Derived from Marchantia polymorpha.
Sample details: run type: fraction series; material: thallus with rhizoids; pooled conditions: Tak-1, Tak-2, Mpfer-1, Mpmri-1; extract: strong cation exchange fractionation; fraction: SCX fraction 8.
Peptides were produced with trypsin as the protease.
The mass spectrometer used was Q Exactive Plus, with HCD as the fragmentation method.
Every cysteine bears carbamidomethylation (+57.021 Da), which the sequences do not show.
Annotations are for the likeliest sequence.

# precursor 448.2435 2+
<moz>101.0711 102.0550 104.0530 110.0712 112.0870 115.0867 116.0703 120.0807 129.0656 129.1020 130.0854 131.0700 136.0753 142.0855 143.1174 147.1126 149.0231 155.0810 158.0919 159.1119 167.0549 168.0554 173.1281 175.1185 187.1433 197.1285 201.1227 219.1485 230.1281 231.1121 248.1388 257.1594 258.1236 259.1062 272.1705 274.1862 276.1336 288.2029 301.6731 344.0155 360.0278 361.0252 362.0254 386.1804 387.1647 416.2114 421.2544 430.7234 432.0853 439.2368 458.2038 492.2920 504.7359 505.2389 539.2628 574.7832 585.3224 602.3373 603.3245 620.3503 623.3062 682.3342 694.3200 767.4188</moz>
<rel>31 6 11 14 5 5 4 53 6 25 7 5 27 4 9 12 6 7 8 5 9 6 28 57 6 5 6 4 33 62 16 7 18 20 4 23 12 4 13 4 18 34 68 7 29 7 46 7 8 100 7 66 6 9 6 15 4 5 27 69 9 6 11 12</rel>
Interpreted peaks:
y1	175.1185
y2	274.1862
y3	421.2544
y4	492.2920
y5	620.3503
y6	767.4188
b2	276.1336
y1-NH3	158.0919
y2-NH3	257.1594
y5-NH3	603.3245
b2-H2O	258.1236
b2-NH3	259.1062
b3-H2O	386.1804
b3-NH3	387.1647
b4-NH3	458.2038
a1	101.0711
a2	248.1388
precursor-H2O++	439.2368
imm(R-NH3)	112.0870
imm(F)	120.0807
Top candidate: QFQAFVR
Estimated confidence: 99%
Mods: none | Chemical formula: C42H62N12O10 | Theoretical neutral mass: 894.4712 Da | Source protein: Alpha-1,4 glucan phosphorylase (AXG93_1335s1250, A0A176W7D3) | Measured neutral mass: 894.472 Da